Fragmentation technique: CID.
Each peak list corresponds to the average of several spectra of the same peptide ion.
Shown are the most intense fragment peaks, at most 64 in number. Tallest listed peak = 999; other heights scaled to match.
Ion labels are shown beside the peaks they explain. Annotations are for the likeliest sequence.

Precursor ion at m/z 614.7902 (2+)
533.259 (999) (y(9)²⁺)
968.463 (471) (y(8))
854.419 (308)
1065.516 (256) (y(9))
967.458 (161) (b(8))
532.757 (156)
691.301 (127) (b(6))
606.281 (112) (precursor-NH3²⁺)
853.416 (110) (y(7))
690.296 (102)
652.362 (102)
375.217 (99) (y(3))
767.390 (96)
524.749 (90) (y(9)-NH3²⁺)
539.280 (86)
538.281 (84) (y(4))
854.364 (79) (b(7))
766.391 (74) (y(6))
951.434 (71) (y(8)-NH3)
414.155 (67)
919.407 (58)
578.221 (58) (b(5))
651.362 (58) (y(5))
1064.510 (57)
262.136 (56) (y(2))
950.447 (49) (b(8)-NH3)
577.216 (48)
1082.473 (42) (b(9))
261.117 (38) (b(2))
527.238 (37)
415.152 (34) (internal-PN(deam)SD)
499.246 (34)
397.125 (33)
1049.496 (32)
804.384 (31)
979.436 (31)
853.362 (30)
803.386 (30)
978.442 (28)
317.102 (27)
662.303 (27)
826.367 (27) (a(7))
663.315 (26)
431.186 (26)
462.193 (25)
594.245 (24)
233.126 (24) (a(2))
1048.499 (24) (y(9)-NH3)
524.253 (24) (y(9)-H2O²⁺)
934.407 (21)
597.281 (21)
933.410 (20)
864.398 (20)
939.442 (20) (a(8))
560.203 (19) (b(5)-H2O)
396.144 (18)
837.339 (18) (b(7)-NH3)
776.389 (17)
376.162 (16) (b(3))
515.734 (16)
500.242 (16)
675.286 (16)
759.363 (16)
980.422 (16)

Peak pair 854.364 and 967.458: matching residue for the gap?
A gap of 113.094 fits leucine or isoleucine (L/I), residue mass 113.084.

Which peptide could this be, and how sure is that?
YPN(deam)SDIYLDK
ID confidence: 99%

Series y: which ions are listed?
y2, y3, y4, y5, y6, y7, y8 and y9.

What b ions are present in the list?
b2, b3, b5, b6, b7, b8 and b9.

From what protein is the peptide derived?
Sucrose synthase 1 (SH-1, P04712), residues 440 to 449.